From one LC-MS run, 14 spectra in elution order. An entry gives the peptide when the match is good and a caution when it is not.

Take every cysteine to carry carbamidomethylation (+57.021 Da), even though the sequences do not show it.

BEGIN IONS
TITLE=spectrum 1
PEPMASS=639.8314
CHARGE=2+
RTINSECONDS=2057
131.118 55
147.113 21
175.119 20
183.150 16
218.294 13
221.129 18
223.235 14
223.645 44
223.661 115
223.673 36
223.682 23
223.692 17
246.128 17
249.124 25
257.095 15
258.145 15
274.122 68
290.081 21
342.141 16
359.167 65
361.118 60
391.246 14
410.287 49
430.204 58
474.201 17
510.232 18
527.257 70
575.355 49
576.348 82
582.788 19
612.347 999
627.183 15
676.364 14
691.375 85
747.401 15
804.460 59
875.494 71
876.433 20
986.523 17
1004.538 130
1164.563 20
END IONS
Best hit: ICEAIDSSVRK isolated at M+1 (prob. 0.99)
Explained intensity: 26%
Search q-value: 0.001
Annotated peaks:
y9 1004.538
y6 691.375
y5 576.348
y8 875.494
b2 274.122
CEA internal 361.118
y7 804.460
y1 147.113
y10 1164.563
y10^2 582.788
a2 246.128
y9-H2O 986.523
b4 474.201

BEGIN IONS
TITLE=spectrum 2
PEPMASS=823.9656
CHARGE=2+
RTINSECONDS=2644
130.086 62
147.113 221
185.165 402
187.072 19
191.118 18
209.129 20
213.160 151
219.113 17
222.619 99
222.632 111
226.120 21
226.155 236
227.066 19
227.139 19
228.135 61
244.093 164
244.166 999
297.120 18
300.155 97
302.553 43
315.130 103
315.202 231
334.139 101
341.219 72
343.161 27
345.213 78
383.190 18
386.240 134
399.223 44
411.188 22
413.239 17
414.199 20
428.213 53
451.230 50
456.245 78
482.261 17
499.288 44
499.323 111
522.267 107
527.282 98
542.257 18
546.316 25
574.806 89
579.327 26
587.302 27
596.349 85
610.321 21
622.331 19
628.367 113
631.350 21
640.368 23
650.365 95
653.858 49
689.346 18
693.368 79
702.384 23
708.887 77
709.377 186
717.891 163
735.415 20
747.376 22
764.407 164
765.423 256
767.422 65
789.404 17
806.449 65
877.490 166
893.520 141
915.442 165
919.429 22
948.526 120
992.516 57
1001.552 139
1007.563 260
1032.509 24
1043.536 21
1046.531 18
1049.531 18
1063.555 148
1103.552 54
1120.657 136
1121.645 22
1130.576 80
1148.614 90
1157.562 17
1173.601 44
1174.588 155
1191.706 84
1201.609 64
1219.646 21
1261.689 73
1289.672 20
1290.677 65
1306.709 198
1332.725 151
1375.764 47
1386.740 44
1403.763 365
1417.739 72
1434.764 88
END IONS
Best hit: TK(me)AAKEYVIAGWAPK (prob. 0.85)
Explained intensity: 32%
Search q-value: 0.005
Annotated peaks:
b2 244.166
b13 1403.763
b2-H2O 226.155
b3 315.202
y1 147.113
b12 1332.725
b9-NH3 1001.552
b4 386.240
y11 1261.689
VIAG internal 341.219
b7 806.449
y1-NH3 130.086
a13 1375.764
b13-NH3 1386.740
b13^2 702.384
y11^2 631.350
b2-NH3 227.139
b7-NH3 789.404

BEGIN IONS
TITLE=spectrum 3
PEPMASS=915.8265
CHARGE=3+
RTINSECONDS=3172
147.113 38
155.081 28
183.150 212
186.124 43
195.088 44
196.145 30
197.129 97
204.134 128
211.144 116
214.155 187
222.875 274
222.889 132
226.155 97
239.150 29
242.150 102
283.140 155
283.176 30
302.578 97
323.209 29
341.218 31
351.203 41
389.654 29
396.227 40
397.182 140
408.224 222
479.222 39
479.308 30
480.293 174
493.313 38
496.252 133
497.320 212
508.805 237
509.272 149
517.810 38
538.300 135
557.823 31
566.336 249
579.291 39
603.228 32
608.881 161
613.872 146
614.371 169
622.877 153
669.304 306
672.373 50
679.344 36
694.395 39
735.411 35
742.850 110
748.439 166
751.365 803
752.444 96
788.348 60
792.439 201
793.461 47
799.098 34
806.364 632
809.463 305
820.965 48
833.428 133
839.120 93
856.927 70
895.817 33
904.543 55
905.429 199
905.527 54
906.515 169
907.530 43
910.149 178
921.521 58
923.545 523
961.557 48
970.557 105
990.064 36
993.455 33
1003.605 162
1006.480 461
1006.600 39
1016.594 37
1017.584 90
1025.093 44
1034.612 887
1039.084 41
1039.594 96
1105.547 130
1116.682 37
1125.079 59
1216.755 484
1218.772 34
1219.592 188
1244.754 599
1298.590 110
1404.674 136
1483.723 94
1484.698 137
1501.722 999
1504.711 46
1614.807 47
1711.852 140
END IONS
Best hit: no reliable match

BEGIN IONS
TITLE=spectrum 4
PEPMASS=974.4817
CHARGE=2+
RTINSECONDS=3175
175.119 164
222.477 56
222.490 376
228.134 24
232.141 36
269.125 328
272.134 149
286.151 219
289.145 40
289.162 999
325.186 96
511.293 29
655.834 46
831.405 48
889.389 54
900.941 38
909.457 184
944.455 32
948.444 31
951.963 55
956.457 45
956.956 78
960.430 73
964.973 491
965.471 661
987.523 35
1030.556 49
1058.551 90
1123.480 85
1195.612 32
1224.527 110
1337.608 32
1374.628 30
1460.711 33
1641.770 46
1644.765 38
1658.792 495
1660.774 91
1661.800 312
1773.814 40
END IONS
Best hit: ERPLNLTYAHNFSDNR isolated at M+1 (prob. 0.99)
Explained intensity: 82%
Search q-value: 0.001
Annotated peaks:
y2 289.162
precursor-NH3^2 965.471
b14 1658.792
precursor-H2O^2 964.973
b2-NH3 269.125
y14 1661.800
b2 286.151
y15^2 909.457
y1 175.119
y2-NH3 272.134
y10 1224.527
PLN internal 325.186
b9 1058.551
y9 1123.480
y8 960.430
y7 889.389
y14^2 831.405
b14-NH3 1641.770
y14-NH3 1644.765
y15-NH3^2 900.941
b8 987.523
y11 1337.608
b10 1195.612
LN internal 228.134

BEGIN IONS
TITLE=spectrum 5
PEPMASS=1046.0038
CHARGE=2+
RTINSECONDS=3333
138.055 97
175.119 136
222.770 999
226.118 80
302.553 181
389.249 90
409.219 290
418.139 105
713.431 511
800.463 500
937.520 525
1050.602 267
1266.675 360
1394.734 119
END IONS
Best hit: VSGYCEQTDIHSPQVTIR isolated at M+1 (prob. 0.90)
Explained intensity: 63%
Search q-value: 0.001
Annotated peaks:
y8 937.520
y6 713.431
y7 800.463
y11 1266.675
y9 1050.602
y1 175.119
y12 1394.734
CEQ internal 418.139
y3 389.249
b3-H2O 226.118

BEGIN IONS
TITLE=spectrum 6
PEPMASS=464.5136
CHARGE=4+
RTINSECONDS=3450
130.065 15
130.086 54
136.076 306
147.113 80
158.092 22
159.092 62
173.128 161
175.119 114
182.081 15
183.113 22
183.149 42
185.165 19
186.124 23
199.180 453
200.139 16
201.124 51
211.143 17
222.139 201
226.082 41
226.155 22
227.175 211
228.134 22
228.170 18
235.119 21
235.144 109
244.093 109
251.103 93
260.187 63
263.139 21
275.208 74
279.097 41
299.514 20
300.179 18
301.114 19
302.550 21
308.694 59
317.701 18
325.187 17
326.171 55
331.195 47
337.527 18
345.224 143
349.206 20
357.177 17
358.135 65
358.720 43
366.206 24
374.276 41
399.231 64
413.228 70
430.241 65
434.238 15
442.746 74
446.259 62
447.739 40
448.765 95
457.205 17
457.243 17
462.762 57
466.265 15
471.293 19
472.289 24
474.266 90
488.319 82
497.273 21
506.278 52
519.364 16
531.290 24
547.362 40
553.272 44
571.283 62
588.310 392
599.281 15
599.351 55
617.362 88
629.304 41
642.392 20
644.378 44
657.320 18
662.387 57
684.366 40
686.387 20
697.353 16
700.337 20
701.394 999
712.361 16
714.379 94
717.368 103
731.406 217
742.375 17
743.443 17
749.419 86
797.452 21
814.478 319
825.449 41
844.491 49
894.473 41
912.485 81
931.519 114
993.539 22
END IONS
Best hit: PPK(me)PLDYVSINENVKK (prob. 0.65); or PPKPLD(me)YVSINENVKK (prob. 0.20)
Positional isomers that this scan does not fully resolve.
Annotated peaks, assuming the first:
immonium Y 136.076
y6 731.406
y8 931.519
y6-NH3 714.379
y5 617.362
y4 488.319
y1 147.113
y2 275.208
b7^2 413.228
NEN internal 358.135
b8^2 462.762
b6 662.387
PLD internal 326.171
y5-H2O 599.351
y1-NH3 130.086
b9^2 506.278
y7 844.491
b6-H2O 644.378
b7 825.449
y3 374.276
b5 547.362
b12^2 684.366
y6^2 366.206
b9-H2O 993.539
b9-H2O^2 497.273
a7 797.452
y4-NH3 471.293
y5-H2O^2 300.179
INE internal 357.177
NENV internal 457.205
a5 519.364
y8^2 466.265

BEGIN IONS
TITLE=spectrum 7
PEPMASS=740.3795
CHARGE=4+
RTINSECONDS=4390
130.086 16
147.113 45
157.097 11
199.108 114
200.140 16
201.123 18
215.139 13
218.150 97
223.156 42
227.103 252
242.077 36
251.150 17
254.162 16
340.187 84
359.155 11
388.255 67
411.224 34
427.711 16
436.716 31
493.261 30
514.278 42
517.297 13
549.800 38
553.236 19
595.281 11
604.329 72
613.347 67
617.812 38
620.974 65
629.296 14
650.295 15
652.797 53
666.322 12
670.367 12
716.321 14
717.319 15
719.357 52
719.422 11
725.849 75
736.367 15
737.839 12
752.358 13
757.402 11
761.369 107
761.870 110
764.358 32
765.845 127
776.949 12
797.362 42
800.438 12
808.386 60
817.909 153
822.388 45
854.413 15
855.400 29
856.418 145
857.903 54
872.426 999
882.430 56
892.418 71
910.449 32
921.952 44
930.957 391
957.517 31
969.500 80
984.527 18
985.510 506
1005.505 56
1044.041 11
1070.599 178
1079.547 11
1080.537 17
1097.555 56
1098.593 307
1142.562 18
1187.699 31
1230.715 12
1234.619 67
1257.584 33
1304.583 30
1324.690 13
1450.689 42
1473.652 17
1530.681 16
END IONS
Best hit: RPPYVGSDILPEIASEHQIHDSEGIAK (prob. 0.99)
Explained intensity: 83%
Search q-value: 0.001
Specificity: one end was not made by the enzyme
Annotated peaks:
b8 872.426
b9 985.510
y17^2 930.957
b10 1098.593
PE internal 227.103
a10 1070.599
y15^2 817.909
y8 856.418
PE-CO internal 199.108
y14^2 iso1 761.870
y14^2 761.369
y2 218.150
LPE internal 340.187
y9 969.500
y13^2 725.849
y6 604.329
y11 1234.619
b5 613.347
y4 388.255
y17^3 620.974
y16^2 882.430
y10 1097.555
y7 719.357
y1 147.113
y17-H2O^2 921.952
y13 1450.689
b4 514.278
IH-CO internal 223.156
b10^2 549.800
y11^2 617.812
PEIA internal 411.224
a9 957.517
b8^2 436.716
b9^2 493.261
b8-NH3 855.400
y2-NH3 201.123
y10-NH3 1080.537
IH internal 251.150
y1-NH3 130.086
y2-H2O 200.140
b2 254.162
b8-H2O^2 427.711
b8-H2O 854.413
y5 517.297
y14-H2O^2 752.358
b12 1324.690
b6 670.367
b7 757.402
y19^2 1044.041
y10-H2O 1079.547
VG internal 157.097
VGSD internal 359.155

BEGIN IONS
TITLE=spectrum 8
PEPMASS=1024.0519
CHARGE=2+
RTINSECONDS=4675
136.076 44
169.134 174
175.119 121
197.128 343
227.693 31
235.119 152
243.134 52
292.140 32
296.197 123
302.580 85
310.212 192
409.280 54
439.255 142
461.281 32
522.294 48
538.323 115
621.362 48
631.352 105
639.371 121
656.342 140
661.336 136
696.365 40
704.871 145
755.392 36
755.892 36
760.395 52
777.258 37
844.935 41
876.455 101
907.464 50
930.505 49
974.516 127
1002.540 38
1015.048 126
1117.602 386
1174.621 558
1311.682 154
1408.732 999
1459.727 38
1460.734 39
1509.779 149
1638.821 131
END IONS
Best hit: no peptide assigned

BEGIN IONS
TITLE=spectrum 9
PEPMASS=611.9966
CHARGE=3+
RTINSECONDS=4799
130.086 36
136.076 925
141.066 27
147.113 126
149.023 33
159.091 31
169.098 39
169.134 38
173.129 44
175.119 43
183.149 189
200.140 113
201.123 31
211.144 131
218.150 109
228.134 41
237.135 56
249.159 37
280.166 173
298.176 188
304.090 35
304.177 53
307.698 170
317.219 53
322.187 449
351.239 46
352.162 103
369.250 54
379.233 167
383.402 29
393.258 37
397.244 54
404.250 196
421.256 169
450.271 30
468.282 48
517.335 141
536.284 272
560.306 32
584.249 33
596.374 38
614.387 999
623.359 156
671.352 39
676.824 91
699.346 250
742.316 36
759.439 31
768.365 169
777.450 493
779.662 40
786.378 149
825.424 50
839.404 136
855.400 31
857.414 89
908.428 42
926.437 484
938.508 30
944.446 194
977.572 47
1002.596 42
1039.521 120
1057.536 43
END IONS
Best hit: no reliable match

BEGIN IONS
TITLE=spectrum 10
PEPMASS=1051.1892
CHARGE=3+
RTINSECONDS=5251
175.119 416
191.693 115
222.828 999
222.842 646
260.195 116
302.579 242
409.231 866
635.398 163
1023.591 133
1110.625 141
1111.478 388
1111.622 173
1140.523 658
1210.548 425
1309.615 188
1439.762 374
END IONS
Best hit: RSDQFFNSEVVACAVNNTSSTTVLIPHR isolated at M+2 (prob. 0.90)
Explained intensity: 54%
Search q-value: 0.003
Annotated peaks:
y3 409.231
b10 1210.548
y1 175.119
b9 1111.478
y13 1439.762
b11 1309.615
y10 iso1 1111.622
y5 635.398
y10 1110.625
y9 1023.591

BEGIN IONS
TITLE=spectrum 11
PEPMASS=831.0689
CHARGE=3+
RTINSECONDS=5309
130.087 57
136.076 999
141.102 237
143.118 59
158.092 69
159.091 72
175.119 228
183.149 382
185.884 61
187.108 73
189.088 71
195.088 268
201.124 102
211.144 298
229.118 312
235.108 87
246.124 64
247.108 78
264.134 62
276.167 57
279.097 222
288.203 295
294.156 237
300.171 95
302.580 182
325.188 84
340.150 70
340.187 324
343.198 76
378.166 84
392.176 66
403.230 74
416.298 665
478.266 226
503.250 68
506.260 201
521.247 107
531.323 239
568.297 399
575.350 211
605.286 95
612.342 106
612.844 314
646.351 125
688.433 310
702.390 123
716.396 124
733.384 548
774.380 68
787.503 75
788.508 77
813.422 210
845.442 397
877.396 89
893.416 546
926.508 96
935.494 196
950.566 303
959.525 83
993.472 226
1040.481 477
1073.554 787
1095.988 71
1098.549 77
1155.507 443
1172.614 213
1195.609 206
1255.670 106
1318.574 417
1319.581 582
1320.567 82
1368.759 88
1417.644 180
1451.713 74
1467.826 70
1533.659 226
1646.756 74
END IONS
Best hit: KVDYPLELDVYDFCSDDLRK isolated at M+1 (prob. 0.99)
Explained intensity: 58%
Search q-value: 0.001
Annotated peaks:
immonium Y 136.076
b9 1073.554
y3 416.298
y10 iso1 1319.581
y6 733.384
y7 893.416
y8 1040.481
y9 1155.507
y10 1318.574
PLELD internal 568.297
b7 845.442
PLE internal 340.187
LD internal 229.118
b2-NH3 211.144
y4 531.323
a4 478.266
DY internal 279.097
b10 1172.614
b4 506.260
y11 1417.644
y5 646.351
b6 716.396
LD-CO internal 201.124
b3-H2O 325.188
VDY internal 378.166
b3 343.198
YPLE internal 503.250
y1-NH3 130.087

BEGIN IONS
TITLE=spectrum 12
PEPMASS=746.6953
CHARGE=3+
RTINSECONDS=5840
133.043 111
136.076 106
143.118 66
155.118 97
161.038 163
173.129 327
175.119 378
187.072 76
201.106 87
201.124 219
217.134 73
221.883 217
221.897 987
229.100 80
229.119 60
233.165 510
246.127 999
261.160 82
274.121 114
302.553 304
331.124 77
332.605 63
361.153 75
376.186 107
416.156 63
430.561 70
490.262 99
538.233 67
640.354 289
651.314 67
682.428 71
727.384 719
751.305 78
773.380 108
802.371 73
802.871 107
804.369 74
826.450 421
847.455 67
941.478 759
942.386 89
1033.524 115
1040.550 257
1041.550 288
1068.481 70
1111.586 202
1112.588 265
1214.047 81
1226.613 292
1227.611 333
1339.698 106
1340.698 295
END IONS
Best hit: CLSDAGFFLDAVDVSGGHTLR isolated at M+1 (prob. 0.99)
Explained intensity: 68%
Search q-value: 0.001
Annotated peaks:
a2 246.127
y9 941.478
y7 727.384
FL-CO internal 233.165
y8 826.450
y1 175.119
y12 iso1 1227.611
LS-CO internal 173.129
y13 iso1 1340.698
y12 1226.613
y6 640.354
y10 iso1 1041.550
y11 iso1 1112.588
y10 1040.550
LS internal 201.124
y11 1111.586
b2 274.121
a1 133.043
FLD internal 376.186
y13 1339.698
FL internal 261.160
b7 751.305
SDAG internal 331.124
DA internal 187.072
b3 361.153
LD internal 229.119

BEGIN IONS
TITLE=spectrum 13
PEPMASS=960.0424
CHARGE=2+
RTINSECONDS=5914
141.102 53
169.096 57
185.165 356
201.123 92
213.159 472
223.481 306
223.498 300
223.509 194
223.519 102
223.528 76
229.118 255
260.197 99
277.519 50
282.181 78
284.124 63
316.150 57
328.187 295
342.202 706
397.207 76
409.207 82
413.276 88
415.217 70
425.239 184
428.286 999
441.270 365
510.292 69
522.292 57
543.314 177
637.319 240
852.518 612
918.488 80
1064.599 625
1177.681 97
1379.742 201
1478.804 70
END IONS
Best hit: no peptide assigned

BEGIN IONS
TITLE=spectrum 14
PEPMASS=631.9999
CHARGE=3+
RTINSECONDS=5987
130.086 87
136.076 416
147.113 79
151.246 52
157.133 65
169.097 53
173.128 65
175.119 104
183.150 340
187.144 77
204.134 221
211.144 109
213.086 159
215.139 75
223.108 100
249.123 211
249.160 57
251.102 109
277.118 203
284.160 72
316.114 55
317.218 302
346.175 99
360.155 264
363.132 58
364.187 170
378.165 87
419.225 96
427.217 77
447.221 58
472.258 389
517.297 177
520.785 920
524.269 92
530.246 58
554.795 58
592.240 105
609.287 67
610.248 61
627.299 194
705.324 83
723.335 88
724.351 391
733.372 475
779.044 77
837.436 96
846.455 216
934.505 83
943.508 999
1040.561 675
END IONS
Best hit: unidentified

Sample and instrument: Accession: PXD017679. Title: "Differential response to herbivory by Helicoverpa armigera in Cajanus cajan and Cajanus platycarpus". Material from Cajanus cajan was analysed. Leaf proteomes of pod borer susceptible Cajanus cajan and resistant wild relative Cajanus platycarpus are compared after Helicoverpa armigera herbivory. The design likely includes control and herbivore-fed leaves at time points such as 96 h. Recorded for this sample: material: leaf. The proteins had been digested by trypsin. Spectra were acquired on Q Exactive HF.